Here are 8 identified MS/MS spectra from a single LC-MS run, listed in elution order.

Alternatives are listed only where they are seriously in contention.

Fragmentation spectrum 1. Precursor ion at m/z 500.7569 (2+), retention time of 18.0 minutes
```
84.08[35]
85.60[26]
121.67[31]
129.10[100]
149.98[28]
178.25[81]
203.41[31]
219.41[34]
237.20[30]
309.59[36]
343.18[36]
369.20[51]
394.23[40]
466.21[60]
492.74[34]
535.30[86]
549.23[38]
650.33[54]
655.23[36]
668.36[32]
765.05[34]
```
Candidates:
* GHRDVGGFR (confidence 90%)
Fragment annotation:
b4+ 466.21
y5+ 535.30
y6+ 650.33

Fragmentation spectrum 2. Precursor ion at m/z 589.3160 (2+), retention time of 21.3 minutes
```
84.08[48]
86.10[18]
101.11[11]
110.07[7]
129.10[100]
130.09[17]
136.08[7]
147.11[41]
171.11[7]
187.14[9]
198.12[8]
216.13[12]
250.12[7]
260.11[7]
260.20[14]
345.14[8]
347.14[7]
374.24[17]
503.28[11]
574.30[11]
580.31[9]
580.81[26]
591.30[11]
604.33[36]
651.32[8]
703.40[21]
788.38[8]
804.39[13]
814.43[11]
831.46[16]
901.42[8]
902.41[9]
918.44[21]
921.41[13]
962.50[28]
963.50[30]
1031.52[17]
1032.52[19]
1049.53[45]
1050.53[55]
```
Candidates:
* KSMQVTENIK (confidence 99%)
Fragment annotation:
Imm-K-NH3 84.08
Imm-L/I 86.10
a1+ 101.11
y1-H2O+ 129.10
y1-NH3+ 130.09
y1+ 147.11
b2-H2O+ 198.12
b2+ 216.13
int MQ 260.11
y2+ 260.20
int TEN 345.14
int SMQ 347.14
y3+ 374.24
y4+ 503.28
b5+ 574.30
precursor-H2O++ 580.31
precursor-NH3++ 580.81
y5+ 604.33
y6+ 703.40
b7+ 804.39
y7-NH3+ 814.43
y7+ 831.46
b8+ 918.44
y8+ 962.50
y8+ isotope 963.50
b9+ 1031.52
b9+ isotope 1032.52
y9+ 1049.53
y9+ isotope 1050.53

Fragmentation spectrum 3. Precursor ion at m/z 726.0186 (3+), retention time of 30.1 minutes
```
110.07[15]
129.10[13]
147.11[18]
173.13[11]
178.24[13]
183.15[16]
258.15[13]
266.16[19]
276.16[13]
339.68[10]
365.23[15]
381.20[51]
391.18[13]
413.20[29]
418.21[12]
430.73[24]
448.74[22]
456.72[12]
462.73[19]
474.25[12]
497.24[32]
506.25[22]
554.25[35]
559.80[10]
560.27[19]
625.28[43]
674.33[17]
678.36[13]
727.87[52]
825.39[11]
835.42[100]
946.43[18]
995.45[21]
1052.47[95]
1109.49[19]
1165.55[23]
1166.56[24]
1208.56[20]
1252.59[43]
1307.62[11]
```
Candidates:
* HKVPTDM(+15.99)VSIGC(+57.02)PIAYDEK (confidence 99%)
Fragment annotation:
Imm-H 110.07
y1-H2O+ 129.10
y1+ 147.11
y2-H2O+ 258.15
b2+ 266.16
y2+ 276.16
b6++ 339.68
b3+ 365.23
y3+ 391.18
b7++ 413.20
y7++ 418.21
b8++ 462.73
b9-H2O++ 497.24
b9++ 506.25
y4+ 554.25
int PIAYD 560.27
y5+ 625.28
b6+ 678.36
b7+ 825.39
y7+ 835.42
y8+ 995.45
y9+ 1052.47
y10+ 1165.55
y10+ isotope 1166.56
y11+ 1252.59

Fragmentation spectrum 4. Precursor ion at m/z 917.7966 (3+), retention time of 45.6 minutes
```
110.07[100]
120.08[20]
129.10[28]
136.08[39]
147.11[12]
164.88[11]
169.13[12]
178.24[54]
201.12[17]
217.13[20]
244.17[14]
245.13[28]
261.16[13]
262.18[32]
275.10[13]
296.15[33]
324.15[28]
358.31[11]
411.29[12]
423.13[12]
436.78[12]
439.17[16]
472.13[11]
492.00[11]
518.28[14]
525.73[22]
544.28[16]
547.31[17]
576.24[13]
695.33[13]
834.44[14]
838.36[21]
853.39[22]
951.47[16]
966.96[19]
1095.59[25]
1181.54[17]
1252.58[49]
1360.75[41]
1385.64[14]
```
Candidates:
* HWDHYVETIAHPFVAEVTTNGISK (confidence 90%)
Fragment annotation:
Imm-H 110.07
Imm-F 120.08
y1-H2O+ 129.10
Imm-Y 136.08
y1+ 147.11
int VT 201.12
int PF-CO 217.13
int PF 245.13
a2+ 296.15
b2+ 324.15
b3+ 439.17
b8-H2O++ 525.73
int PFVAE 544.28
b4+ 576.24
b11++ 695.33
b6+ 838.36
b16++ 966.96
b9+ 1181.54
b10+ 1252.58

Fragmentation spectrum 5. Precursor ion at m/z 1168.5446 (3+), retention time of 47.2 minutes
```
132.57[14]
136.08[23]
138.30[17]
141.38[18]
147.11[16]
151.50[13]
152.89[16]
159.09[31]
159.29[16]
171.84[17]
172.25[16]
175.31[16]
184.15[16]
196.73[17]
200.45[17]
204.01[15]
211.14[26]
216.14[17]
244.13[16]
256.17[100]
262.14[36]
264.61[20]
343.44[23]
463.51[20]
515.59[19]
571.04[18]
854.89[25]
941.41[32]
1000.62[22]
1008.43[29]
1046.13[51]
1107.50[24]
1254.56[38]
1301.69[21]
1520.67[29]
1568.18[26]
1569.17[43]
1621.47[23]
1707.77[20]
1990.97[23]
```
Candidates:
* AAILPAGHSADAAYWWDTSAGHFVTSTYYMDK (confidence 90%)
Fragment annotation:
Imm-Y 136.08
y1+ 147.11
Imm-W 159.09
y2-H2O+ 244.13
b3+ 256.17
y2+ 262.14
y8+ 1008.43
y9+ 1107.50
y10+ 1254.56
y28++ 1568.18
y15+ 1707.77

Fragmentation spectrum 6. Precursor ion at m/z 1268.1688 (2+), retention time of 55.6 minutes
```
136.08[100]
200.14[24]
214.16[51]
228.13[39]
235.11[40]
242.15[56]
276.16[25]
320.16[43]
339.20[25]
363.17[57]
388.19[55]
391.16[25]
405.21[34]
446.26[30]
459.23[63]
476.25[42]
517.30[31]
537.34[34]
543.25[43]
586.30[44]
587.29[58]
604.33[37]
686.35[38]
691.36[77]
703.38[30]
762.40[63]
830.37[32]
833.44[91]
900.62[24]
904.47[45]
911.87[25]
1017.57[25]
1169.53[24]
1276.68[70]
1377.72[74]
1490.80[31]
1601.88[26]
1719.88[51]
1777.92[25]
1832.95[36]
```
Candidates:
* QIYAQVINDLTGTTLAAASSAGLEK (confidence 99%)
Fragment annotation:
Imm-Y 136.08
int QV-CO 200.14
a2+ 214.16
int QV 228.13
int YA 235.11
b2+ 242.15
y2+ 276.16
int YAQ 363.17
b3-NH3+ 388.19
b3+ 405.21
y4+ 446.26
b4-NH3+ 459.23
b4+ 476.25
y5+ 517.30
b5-H2O+ 586.30
b5-NH3+ 587.29
y6+ 604.33
b6-NH3+ 686.35
y7+ 691.36
b6+ 703.38
y8+ 762.40
y9+ 833.44
y10+ 904.47
y11+ 1017.57
y14+ 1276.68
y15+ 1377.72
y16+ 1490.80
y18+ 1719.88
y19+ 1832.95

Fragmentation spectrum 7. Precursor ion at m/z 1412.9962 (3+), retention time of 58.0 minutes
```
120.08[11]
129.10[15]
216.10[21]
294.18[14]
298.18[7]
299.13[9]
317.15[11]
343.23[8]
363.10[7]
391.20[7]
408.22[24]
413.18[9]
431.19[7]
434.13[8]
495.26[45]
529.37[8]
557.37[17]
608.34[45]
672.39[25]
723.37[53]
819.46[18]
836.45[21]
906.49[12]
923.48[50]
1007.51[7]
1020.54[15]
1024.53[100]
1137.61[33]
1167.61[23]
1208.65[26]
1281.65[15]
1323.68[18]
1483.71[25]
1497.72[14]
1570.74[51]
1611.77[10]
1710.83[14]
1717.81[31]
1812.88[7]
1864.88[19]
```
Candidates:
* KITTLDFSNFNTDNVTNTNTMFFSC(+57.02)DAITSLDLSNFK (confidence 99%)
Fragment annotation:
Imm-F 120.08
y1-H2O+ 129.10
int NT 216.10
y2+ 294.18
int TNT-H2O 299.13
int TNT 317.15
b3+ 343.23
int SC(+57.02)D 363.10
y3-NH3+ 391.20
y3+ 408.22
int TNTN 431.19
int SC(+57.02)DA 434.13
y4+ 495.26
a5+ 529.37
b5+ 557.37
y5+ 608.34
b6+ 672.39
y6+ 723.37
b7+ 819.46
y7+ 836.45
b8+ 906.49
y8+ 923.48
y9-NH3+ 1007.51
b9+ 1020.54
y9+ 1024.53
y10+ 1137.61
b10+ 1167.61
y11+ 1208.65
b11+ 1281.65
y12+ 1323.68
y13+ 1483.71
b13+ 1497.72
y14+ 1570.74
b14+ 1611.77
b15+ 1710.83
y15+ 1717.81
y16+ 1864.88

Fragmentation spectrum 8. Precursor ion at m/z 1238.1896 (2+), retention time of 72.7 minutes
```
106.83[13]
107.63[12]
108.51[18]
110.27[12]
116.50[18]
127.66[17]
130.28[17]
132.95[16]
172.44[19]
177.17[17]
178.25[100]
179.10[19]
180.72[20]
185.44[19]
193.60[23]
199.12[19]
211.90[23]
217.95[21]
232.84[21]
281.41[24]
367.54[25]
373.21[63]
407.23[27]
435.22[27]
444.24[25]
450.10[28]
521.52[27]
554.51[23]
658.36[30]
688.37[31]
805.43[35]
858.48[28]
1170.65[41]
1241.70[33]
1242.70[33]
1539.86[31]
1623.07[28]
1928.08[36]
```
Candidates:
* TLGYIGAFLGGAIAGAALGILMAPEK (confidence 90%)
Fragment annotation:
y3+ 373.21
a4+ 407.23
b4+ 435.22
y4+ 444.24
b7-H2O+ 658.36
y6+ 688.37
b8-H2O+ 805.43
y8+ 858.48
y12+ 1170.65
y13+ 1241.70
y13+ isotope 1242.70
y17+ 1539.86
y21+ 1928.08

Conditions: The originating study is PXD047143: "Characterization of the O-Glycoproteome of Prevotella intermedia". The sample is from Prevotella intermedia ATCC 25611 = DSM 20706. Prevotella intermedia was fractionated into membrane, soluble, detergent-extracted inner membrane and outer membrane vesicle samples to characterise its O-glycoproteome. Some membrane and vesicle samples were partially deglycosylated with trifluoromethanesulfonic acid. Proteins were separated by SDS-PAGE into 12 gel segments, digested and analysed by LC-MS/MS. Proteolytic enzyme: trypsin. Acquisition was done on Orbitrap Fusion Lumos.